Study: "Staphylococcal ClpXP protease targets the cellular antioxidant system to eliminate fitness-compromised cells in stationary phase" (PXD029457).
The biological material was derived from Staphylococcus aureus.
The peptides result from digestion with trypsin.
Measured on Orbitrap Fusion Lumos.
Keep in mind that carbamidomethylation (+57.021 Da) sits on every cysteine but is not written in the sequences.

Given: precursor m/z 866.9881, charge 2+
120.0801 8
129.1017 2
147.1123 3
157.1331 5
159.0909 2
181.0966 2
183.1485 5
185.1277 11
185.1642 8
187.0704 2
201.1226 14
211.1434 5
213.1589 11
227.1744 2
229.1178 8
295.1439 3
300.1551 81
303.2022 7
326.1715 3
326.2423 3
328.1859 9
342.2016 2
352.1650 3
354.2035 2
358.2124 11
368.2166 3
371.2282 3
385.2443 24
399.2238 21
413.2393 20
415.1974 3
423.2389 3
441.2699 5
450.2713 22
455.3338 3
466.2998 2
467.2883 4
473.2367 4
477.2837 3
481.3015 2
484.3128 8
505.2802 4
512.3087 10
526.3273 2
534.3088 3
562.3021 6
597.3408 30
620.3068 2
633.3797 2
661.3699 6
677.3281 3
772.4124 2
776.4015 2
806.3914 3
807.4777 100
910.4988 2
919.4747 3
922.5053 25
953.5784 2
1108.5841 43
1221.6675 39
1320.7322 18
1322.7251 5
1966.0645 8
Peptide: LADIVLWDPIFFGVK
How sure: almost certain
Modified residues: none; Molecular formula: C87H129N17O20; Calculated mass: 1731.9600 Da; Cleavages seen: 11 of 14; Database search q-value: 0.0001; Protein's organism: Staphylococcus aureus; Precursor neutral mass: 1731.962 Da; Order not fixed by the main ion series: L1-A2, P9-I10, G13-V14
Annotation:
147.1123  y1+
303.2022  y3+
450.2713  y4+
597.3408  y5+
807.4777  y7+
922.5053  y8+
1108.5841  y9+
1221.6675  y10+
1320.7322  y11+
185.1277  b2+
300.1551  b3+
413.2393  b4+
512.3087  b5+
129.1017  y1-H2O+
157.1331  a2+
385.2443  a4+
484.3128  a5+
183.1485  PI-CO internal
185.1642  IV-CO internal
187.0704  AD internal
201.1226  DI-CO internal
211.1434  PI internal
213.1589  IV internal
229.1178  DI internal
295.1439  FF internal
326.1715  DPI internal
326.2423  IVL internal
328.1859  DIV internal
352.1650  FFG internal
358.2124  PIF internal
399.2238  ADIV internal
415.1974  LWD internal
441.2699  DIVL internal
473.2367  DPIF internal
505.2802  PIFF internal
562.3021  PIFFG internal
661.3699  PIFFGV internal
120.0801  immonium F
159.0909  immonium W